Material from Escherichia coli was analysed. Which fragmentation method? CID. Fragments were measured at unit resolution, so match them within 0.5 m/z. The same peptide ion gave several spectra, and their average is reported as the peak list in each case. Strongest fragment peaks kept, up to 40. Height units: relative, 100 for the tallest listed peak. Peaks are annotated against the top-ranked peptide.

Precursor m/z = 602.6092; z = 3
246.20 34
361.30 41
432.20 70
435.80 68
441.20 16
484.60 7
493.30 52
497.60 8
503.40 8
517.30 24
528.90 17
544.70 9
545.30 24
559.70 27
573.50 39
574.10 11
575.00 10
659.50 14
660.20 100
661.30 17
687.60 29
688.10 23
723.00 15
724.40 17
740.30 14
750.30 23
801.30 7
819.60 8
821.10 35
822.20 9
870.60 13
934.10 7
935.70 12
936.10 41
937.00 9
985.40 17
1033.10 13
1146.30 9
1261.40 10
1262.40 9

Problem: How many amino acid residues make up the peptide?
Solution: Residues: 15.

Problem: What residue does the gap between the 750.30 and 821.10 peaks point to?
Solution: Spacing 70.80 -> alanine (A), residue mass 71.04.

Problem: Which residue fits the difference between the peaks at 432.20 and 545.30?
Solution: The two peaks differ by 113.10; this matches leucine or isoleucine (L/I), residue mass 113.08.

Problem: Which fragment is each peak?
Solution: 246.20 [y2 +AR], 361.30 [y3 +D], 432.20 [y4 +A], 545.30 [y5 +L], 660.20 [y6 +D], 870.60 [y8 +PI], 435.80 [y8²⁺], 985.40 [y9 +D], 493.30 [y9²⁺], 528.90 [y10²⁺ +A], 750.30 [b5], 821.10 [b6 +A], 936.10 [b7 +D], 517.30 [b8²⁺ +P], 1146.30 [b9 +I], 573.50 [b9²⁺], 1261.40 [b10 +D], 687.60 [b11²⁺ +L], 801.30 [y14-H2O²⁺], 661.30 [y6 isotope], 822.20 [b6 isotope], 937.00 [b7 isotope], 1262.40 [b10 isotope]

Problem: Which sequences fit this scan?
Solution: WDDWFADPIDLADAR (99%)

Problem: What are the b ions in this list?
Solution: b5, b6, b7, b8, b9, b10 and b11.

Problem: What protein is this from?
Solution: Protein phosphatase CheZ (cheZ, P0A9H9), residues 94 to 108.

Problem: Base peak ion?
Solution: What appears at m/z 660.20 is y6, namely the last 6 residues (DLADAR), charge 1+.